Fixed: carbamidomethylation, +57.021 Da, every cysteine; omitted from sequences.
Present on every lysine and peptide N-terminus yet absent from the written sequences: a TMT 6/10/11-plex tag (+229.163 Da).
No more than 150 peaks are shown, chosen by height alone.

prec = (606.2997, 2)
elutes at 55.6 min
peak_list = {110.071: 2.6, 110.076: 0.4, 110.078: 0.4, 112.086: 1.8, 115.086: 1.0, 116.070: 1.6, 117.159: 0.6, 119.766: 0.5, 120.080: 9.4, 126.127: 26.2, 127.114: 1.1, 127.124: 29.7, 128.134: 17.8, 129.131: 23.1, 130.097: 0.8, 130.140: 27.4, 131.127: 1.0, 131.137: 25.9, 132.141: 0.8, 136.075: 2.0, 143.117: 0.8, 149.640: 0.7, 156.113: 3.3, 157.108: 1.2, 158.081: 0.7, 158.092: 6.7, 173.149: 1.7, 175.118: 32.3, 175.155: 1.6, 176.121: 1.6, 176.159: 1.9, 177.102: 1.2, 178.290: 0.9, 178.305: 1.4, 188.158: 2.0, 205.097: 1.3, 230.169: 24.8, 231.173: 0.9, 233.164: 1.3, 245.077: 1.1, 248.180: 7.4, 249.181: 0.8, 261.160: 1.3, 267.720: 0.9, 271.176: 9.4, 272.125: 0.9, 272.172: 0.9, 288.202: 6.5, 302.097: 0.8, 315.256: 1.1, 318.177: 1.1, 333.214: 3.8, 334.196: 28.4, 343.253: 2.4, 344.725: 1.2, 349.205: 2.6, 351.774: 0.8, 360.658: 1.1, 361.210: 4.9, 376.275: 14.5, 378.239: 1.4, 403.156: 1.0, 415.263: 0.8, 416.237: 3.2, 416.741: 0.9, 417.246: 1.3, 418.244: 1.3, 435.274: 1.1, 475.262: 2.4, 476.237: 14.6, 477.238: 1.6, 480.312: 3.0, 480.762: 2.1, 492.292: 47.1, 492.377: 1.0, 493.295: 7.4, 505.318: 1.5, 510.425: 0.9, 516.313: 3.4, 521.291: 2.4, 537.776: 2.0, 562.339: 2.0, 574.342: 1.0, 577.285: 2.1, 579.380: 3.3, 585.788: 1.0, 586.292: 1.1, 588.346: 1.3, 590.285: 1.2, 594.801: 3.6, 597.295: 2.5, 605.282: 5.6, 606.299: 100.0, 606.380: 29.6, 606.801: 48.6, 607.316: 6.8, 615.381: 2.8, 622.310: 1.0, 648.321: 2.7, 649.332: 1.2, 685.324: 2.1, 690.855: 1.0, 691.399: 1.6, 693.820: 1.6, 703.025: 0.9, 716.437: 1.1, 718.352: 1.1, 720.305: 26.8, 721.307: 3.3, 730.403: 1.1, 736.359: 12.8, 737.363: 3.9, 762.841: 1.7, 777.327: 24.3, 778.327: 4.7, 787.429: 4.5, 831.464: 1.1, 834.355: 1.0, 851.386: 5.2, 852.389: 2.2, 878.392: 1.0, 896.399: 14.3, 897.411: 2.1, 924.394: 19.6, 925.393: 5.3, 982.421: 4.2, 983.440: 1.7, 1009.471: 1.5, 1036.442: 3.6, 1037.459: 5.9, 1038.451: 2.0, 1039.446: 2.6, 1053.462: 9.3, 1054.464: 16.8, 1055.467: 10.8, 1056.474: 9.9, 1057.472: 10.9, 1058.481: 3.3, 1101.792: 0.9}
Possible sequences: {"MDEDGFLR": "very strong, 99%"}
Elemental formula: C49[13C]4H83N12[15N]O17S; Calculated monoisotopic mass: 1210.5855 Da; Matched intensity: 68%; Cleavages seen: 6 of 7; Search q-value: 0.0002; Observed mass: 1210.585 Da; Order not shown by the fragments: E3-D4
Ions assigned:
112.086  imm R-17
120.080  imm F
126.127  reporter ion
127.124  reporter ion
128.134  reporter ion
129.131  reporter ion
130.140  reporter ion
131.137  reporter ion
132.141  reporter ion 13C
157.108  y1-18
158.092  y1-17
175.118  y1
176.121  y1 13C
177.102  int(GF-28)
205.097  int(GF)
230.169  cleaved tag
231.173  cleaved tag 13C
233.164  int(FL-28)
245.077  int(DE)
261.160  int(FL)
271.176  y2-17
288.202  y2
302.097  int(EDG)
333.214  a1
361.210  b1
418.244  y3-17
435.274  y3
475.262  y4-17
476.237  b2
477.238  b2 13C
492.292  y4
493.295  y4 13C
577.285  a3
597.295  precursor-18^2
606.299  precursor^2
606.801  precursor^2 13C
718.352  y6-18
720.305  b4
721.307  b4 13C
736.359  y6
737.363  y6 13C
777.327  b5
778.327  b5 13C
834.355  y7-17
851.386  y7
852.389  y7 13C
896.399  a6
924.394  b6
925.393  b6 13C

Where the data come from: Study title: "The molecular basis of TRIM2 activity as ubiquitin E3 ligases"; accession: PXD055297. The study covers Homo sapiens and Mus musculus. Conditions of this sample: method: TMT isobaric labelling, high pH reversed-phase fractionation, nanoLC-MS/MS DDA; fraction: fraction 7. The peptides come from proteins digested with trypsin. Fragmentation used: HCD.